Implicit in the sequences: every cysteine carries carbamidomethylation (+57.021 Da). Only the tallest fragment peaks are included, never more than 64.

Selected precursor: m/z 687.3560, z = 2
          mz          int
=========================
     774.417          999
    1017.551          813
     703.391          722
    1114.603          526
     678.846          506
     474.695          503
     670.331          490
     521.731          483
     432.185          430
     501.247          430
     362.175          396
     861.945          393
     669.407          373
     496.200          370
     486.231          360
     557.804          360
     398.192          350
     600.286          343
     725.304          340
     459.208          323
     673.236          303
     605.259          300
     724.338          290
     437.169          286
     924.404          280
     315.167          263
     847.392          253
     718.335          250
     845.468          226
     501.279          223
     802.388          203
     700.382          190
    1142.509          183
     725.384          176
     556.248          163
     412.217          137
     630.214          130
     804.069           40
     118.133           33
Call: GMAPATAAPFNGLR, probability 90%
Modified residues: none
Elemental formula: C60H96N18O17S
Monoisotopic mass: 1372.6922 Da
Mass error: +3.8 ppm
Intensity explained: 36%
Taxon: Chlamydomonas reinhardtii
Residues whose order the peaks leave open: G1-A3, A5-T6, P9-R14
Assignments:
y_7	774.42
y_10	1017.55
y_6	703.39
y_11	1114.60
precursor-NH3²⁺	678.85
y_11²⁺	557.80
b_7	600.29
internal ATAA	315.17
y_8	845.47
internal PATAA	412.22

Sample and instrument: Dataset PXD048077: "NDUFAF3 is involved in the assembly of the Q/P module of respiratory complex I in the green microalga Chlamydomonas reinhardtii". The material is from Chlamydomonas reinhardtii. Sample details: material: purified mitochondria; extract: immunoprecipitation eluate. For digestion, trypsin was used. Instrument used: Q Exactive.